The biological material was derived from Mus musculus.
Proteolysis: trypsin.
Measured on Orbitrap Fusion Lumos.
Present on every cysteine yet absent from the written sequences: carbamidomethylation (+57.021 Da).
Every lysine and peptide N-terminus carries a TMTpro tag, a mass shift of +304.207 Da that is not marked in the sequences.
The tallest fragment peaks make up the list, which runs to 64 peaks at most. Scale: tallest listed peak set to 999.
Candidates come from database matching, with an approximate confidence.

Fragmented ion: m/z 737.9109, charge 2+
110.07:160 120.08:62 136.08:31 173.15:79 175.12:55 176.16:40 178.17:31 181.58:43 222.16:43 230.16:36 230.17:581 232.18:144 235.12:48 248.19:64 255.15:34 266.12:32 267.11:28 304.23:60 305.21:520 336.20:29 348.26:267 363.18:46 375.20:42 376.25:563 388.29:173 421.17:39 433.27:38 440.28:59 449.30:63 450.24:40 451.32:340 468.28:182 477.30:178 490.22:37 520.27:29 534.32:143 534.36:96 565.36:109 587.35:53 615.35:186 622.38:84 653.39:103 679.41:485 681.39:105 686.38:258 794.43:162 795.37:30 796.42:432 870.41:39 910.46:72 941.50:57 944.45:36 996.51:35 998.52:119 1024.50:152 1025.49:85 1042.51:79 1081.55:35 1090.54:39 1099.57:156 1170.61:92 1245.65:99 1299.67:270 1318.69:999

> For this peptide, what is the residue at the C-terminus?
Residue: lysine (K).

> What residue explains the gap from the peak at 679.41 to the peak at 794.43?
The separation is 115.02, consistent with aspartate (D) at residue mass 115.03.

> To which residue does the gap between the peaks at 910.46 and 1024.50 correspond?
That is a gap of 114.04, so it matches asparagine (N) (residue mass 114.04).

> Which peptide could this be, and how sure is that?
ATGFDGGNK
Conf.: confident

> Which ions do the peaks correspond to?
376.25 b1+, 305.21 cleaved tag, 679.41 y4+, 796.42 b5+, 451.32 y1+, 348.26 a1+, 477.30 b2+, 794.43 y5+, 1099.57 y8+, 1024.50 b8+, 534.32 b3+, 998.52 y7+, 565.36 y2+, 681.39 b4+, 653.39 a4+, 622.38 y3+, 910.46 b7+, 449.30 a2+, 120.08 Imm-F, 941.50 y6+, 421.17 int(TGFD), 996.51 a8+, 1081.55 y8-H2O+